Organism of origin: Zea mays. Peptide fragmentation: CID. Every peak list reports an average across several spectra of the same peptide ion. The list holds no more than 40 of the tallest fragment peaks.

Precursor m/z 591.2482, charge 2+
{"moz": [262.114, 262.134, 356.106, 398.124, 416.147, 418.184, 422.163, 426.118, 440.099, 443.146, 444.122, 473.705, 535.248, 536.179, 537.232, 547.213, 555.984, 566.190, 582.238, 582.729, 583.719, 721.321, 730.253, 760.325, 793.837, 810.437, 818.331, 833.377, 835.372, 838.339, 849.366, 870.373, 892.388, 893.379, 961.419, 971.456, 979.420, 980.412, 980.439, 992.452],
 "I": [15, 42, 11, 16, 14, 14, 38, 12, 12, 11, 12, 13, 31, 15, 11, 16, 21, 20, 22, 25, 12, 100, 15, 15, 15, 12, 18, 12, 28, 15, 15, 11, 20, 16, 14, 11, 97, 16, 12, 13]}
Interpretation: SDSGNWLC(cam)DK [almost certain]
Modifications: carbamidomethylation on C8; Elemental formula: C48H72N14O19S; Monoisotopic mass: 1180.4819 Da; Residues the ladder does not order: S1-D2, D9-K10
Labelled peaks: 262.13 y2; 422.16 y3; 535.25 y4; 721.32 y5; 835.37 y6; 418.18 y6++; 892.39 y7; 979.42 y8; 760.33 b7; 818.33 y6-NH3; 961.42 y8-H2O; 443.15 b5-H2O; 444.12 b5-NH3; 582.24 prec-H2O++; 582.73 prec-NH3++; 893.38 y7 isotope; 980.41 y8 isotope; 980.44 y8 isotope